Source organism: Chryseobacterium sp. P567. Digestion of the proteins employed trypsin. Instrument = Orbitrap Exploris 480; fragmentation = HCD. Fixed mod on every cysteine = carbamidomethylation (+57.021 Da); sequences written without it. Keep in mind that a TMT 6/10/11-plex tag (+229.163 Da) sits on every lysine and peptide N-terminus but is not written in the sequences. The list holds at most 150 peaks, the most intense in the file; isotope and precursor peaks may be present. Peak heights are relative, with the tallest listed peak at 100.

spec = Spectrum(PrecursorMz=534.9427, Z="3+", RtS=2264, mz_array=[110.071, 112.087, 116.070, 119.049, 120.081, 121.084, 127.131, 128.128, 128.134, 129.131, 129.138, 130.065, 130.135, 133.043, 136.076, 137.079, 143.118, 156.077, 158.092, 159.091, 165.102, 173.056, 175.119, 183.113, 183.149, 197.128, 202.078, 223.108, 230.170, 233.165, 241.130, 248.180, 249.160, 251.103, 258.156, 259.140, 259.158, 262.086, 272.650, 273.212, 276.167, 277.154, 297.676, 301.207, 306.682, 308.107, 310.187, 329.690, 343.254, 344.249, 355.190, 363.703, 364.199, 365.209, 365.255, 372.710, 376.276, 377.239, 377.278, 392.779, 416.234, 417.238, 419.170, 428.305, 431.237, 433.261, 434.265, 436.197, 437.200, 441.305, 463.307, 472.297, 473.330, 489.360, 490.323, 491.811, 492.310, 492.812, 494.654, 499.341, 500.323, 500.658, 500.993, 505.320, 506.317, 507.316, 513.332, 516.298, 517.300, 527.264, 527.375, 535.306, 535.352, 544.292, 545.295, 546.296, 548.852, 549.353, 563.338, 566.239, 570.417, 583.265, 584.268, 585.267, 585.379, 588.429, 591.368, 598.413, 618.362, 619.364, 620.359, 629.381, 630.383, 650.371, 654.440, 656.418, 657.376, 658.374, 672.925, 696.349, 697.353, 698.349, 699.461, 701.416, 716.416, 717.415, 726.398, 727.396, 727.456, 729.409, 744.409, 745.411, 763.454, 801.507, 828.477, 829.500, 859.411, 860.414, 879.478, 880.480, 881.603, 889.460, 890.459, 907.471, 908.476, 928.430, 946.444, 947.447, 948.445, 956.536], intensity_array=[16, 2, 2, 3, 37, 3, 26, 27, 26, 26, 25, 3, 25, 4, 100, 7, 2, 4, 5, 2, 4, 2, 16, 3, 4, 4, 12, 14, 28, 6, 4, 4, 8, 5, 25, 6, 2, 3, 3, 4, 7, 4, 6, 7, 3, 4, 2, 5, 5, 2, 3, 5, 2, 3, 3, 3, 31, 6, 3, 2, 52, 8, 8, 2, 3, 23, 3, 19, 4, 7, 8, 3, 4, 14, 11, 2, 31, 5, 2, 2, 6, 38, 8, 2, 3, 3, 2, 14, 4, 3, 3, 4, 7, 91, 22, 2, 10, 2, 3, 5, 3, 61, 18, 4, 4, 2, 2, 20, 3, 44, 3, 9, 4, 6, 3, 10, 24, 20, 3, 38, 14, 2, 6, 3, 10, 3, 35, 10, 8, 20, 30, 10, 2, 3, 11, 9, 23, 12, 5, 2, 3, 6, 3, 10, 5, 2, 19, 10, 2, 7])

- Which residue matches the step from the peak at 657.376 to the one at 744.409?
  The peaks are 87.033 apart, matching serine (S) with residue mass 87.032.

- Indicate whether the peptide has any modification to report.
  Negative.

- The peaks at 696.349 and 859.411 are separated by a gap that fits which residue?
  The difference is 163.062, which corresponds to tyrosine (Y), residue mass 163.063.

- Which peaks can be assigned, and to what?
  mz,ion
112.09,Imm-R-NH3
120.08,Imm-F
121.08,Imm-F M+1
127.13,reporter ion
128.13,reporter ion
128.13,reporter ion
129.13,reporter ion
129.14,reporter ion
130.14,reporter ion
133.04,Imm-C(cam)
136.08,Imm-Y
137.08,Imm-Y M+1
158.09,y1-NH3+
175.12,y1+
223.11,internal SY-CO
230.17,intact tag
249.16,internal YL-CO
251.10,internal SY
258.16,y2-H2O+
259.14,y2-NH3+
259.16,y2-H2O+ M+1
262.09,internal CT
273.21,a1+
276.17,y2+
277.15,internal YL
301.21,b1+
308.11,internal FC
416.23,b2+
417.24,b2+ M+1
419.17,y3-NH3+
436.20,y3+
437.20,y3+ M+1
516.30,a3+
517.30,a3+ M+1
527.26,b3-NH3+
544.29,b3+
545.30,b3+ M+1
546.30,b3+ M+2
566.24,y4-NH3+
583.27,y4+
584.27,y4+ M+1
585.27,y4+ M+2
629.38,a4+
630.38,a4+ M+1
657.38,b4+
658.37,b4+ M+1
696.35,y5+
697.35,y5+ M+1
698.35,y5+ M+2
716.42,a5+
717.42,a5+ M+1
726.40,b5-H2O+
727.40,b5-H2O+ M+1
744.41,b5+
745.41,b5+ M+1
859.41,y6+
860.41,y6+ M+1
879.48,a6+
880.48,a6+ M+1
889.46,b6-H2O+
890.46,b6-H2O+ M+1
907.47,b6+
908.48,b6+ M+1
928.43,y7-H2O+
946.44,y7+
947.45,y7+ M+1
948.45,y7+ M+2

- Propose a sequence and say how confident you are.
  ADQLSYLFCTR - very high

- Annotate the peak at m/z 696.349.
  At m/z 696.349: y5+, corresponding to the last 5 residues (LFCTR), charge 1+.